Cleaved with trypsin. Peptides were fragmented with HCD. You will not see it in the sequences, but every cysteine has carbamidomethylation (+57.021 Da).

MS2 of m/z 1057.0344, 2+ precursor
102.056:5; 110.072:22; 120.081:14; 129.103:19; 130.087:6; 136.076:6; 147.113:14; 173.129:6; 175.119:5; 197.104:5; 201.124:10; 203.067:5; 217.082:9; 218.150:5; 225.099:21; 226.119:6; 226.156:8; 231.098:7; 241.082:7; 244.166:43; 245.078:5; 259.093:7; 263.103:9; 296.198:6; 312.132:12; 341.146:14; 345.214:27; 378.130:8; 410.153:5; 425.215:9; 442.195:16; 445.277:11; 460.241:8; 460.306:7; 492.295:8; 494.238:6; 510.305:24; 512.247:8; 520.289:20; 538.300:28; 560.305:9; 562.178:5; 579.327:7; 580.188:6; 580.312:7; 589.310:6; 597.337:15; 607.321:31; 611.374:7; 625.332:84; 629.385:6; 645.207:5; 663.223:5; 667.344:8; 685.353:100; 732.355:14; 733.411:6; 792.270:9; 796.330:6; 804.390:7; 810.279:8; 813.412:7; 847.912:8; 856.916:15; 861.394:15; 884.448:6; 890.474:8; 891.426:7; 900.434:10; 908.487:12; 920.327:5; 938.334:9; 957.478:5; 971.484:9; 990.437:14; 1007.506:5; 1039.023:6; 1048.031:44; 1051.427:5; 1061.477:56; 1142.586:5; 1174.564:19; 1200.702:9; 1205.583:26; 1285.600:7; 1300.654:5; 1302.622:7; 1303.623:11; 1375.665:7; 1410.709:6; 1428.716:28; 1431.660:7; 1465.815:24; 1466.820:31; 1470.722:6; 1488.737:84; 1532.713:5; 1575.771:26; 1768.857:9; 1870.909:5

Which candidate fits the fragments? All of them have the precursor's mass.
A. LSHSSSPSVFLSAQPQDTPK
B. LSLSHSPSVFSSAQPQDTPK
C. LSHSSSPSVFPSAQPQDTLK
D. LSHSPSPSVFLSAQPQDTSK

(B)
Count the b and y ions that match: 15 for A, 21 for B, 4 for C and 3 for D.

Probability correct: 0.99
Ion assignments: 110.072 Imm-H, 120.081 Imm-F, 129.103 y1-H2O, 130.087 y1-NH3, 147.113 y1, 173.129 a2, 197.104 int(SH-CO), 201.124 b2, 217.082 int(DT), 225.099 int(SH), 226.119 int(QP), 226.156 y2-H2O, 244.166 y2, 296.198 b3-H2O, 312.132 int(SHS), 341.146 int(PQD), 345.214 y3, 425.215 int(SLSH), 442.195 int(PQDT), 460.241 y4, 510.305 a5, 520.289 b5-H2O, 538.300 b5, 597.337 a6, 607.321 b6-H2O, 625.332 b6, 667.344 y6-H2O, 685.353 y6, 813.412 y7, 847.912 y16-H2O++, 856.916 y16++, 884.448 y8, 890.474 b9-H2O, 891.426 y17-H2O++, 900.434 y17++, 908.487 b9, 971.484 y9, 1048.031 precursor-H2O++, 1142.586 b11, 1205.583 y11, 1300.654 b13, 1410.709 b14-H2O, 1428.716 b14, 1470.722 y14-H2O, 1488.737 y14, 1575.771 y15, 1768.857 b17